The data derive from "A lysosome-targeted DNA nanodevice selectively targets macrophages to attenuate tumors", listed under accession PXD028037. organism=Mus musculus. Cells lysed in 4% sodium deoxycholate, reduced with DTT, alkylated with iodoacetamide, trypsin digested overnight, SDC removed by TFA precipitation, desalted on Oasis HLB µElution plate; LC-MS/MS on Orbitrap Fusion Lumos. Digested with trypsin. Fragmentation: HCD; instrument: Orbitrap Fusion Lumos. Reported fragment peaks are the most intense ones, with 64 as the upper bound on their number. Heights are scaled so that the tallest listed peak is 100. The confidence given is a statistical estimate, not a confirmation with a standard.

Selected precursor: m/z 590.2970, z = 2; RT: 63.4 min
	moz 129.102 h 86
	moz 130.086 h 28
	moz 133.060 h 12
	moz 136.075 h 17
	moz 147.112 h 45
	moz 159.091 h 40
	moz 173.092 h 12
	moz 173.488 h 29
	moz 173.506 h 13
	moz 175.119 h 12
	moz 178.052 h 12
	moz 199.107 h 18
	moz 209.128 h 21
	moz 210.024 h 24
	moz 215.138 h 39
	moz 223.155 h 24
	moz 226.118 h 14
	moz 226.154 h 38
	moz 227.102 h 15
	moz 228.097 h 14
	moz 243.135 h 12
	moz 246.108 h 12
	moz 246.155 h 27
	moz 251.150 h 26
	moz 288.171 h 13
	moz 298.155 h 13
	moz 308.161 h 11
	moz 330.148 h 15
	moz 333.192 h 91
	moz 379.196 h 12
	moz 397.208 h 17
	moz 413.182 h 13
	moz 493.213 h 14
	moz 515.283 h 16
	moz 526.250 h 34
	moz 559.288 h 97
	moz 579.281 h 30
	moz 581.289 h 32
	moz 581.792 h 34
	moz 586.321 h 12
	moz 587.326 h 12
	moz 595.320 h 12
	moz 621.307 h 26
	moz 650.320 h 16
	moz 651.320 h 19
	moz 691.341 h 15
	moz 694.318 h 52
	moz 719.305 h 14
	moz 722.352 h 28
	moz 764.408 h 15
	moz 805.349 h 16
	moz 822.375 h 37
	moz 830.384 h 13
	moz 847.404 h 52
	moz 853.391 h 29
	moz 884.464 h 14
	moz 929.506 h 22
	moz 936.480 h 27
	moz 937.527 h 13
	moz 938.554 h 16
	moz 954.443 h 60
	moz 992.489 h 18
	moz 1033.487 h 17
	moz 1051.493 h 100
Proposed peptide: KPTMYPEWK (prob. 99%)
Calculated mass: 1178.5794 Da; Precursor mass error: +0.0 ppm; Share of listed intensity explained: 58%; Bonds covered: 7 of 8; Source protein: Protein kinase C delta type (Prkcd, P28867); Residues: 48-56; Taxon: Mus musculus; Neutral mass: 1178.579 Da; Order taken from the database: P6-E7
Assignments:
- y(1)-H2O, 129.102
- y(1)-NH3, 130.086
- imm. Y, 136.075
- y(1), 147.112
- imm. W, 159.091
- int(PT), 199.107
- b(2)-NH3, 209.128
- b(2), 226.154
- int(PE), 227.102
- int(PTM), 330.148
- y(2), 333.192
- int(PEW), 413.182
- int(PTMY), 493.213
- y(8)++, 526.250
- y(4), 559.288
- parent-H2O++, 581.289
- parent-H2O++ M+1, 581.792
- b(5), 621.307
- int(PTMYPE), 719.305
- y(5), 722.352
- b(7)-NH3, 830.384
- b(7), 847.404
- y(6), 853.391
- y(7), 954.443
- b(8), 1033.487
- y(8), 1051.493